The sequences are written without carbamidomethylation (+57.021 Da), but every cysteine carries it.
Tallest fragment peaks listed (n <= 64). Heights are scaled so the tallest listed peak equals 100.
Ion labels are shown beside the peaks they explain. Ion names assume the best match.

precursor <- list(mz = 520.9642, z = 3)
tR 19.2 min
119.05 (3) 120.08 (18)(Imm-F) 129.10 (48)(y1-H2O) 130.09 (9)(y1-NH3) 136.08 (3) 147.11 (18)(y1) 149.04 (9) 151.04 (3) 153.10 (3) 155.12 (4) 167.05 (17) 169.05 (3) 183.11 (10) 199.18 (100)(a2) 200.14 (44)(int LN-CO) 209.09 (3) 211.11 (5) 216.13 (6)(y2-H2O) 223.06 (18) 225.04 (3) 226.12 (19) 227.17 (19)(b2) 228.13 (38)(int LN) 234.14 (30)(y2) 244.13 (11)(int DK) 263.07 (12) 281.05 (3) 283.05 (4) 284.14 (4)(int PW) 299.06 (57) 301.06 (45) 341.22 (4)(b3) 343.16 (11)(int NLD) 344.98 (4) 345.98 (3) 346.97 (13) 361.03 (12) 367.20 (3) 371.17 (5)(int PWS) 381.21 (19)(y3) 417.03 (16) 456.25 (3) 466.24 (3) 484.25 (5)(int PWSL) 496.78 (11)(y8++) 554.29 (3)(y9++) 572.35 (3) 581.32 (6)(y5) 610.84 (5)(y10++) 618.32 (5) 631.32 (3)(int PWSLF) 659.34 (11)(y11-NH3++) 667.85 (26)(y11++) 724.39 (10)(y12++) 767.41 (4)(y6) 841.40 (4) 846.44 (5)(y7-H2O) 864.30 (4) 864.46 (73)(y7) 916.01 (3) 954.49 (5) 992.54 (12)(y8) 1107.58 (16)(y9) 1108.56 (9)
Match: LLNLDKPWSLFSK
Reliability: 99%
Not ruled out: none
Chemical formula: C75H117N17O19
Monoisotopic mass: 1559.8712 Da
Share of listed intensity explained: 65%
Bonds covered: 11 of 12
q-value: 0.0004
Species: Dictyostelium discoideum
Measured neutral mass: 1559.871 Da
Residues whose order the peaks leave open: S9-L10

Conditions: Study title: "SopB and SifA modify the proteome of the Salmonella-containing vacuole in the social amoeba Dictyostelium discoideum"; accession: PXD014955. The study's record names Dictyostelium discoideum and Salmonella enterica subsp. enterica serovar Typhimurium str. 14028S. The study asks how the Salmonella Typhimurium effectors SopB and SifA remodel the Salmonella-containing vacuole in the amoeba Dictyostelium discoideum. Fractions enriched in the vacuoles were isolated from amoebae infected with wild-type, sopB or sifA bacteria and analysed by gel-fractionated shotgun proteomics. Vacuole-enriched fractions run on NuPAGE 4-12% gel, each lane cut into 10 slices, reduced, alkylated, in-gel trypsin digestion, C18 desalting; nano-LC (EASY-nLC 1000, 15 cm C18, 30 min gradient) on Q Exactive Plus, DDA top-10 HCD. Recorded for this sample: fraction: gel slice 3. Digestion: trypsin. Fragmented using HCD.